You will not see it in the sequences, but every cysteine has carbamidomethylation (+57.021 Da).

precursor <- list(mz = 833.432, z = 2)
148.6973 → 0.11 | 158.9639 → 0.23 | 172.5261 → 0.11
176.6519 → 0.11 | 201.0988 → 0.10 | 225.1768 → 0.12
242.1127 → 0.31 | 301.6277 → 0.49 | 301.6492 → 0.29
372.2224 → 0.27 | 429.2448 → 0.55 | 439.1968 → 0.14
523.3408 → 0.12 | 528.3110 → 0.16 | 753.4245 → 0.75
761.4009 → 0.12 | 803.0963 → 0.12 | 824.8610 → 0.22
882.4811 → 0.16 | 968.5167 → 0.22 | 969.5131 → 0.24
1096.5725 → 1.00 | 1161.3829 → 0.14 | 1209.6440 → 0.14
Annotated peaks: {"372.22": "y4", "429.24": "y5 +G", "528.31": "y6 +V", "753.42": "y9 +PGA", "968.52": "y12 +SGA", "1096.57": "y14 +GA", "1209.64": "y15 +L", "761.40": "y19^2+", "242.11": "b3 +SGP", "439.20": "b6-H2O", "969.51": "y12 M+1"}
Call: SGPAGSLGASGAPGAVGPAGK [0.90]
Modifications: none
Formula: C70H116N22O25
Cleavages seen: 9 of 20
From protein: Collagen type I alpha 2 L homeolog isoform X1 (col1a2.L, A0A1L8FVR5)
Location: 949-969
Taxon: Xenopus laevis
Stretches of unproven order: S1-G2, A4-S6, G8-A9, S10-A12, P13-A15, P18-K21

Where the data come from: Biological source: Xenopus laevis. Conditions of this sample: material: calvaria bone (frontoparietal); time: stage NF60 (metamorphic tadpole). enzyme=trypsin. The instrument was Q Exactive HF-X. Note that fragments of known charge are reported as if singly charged.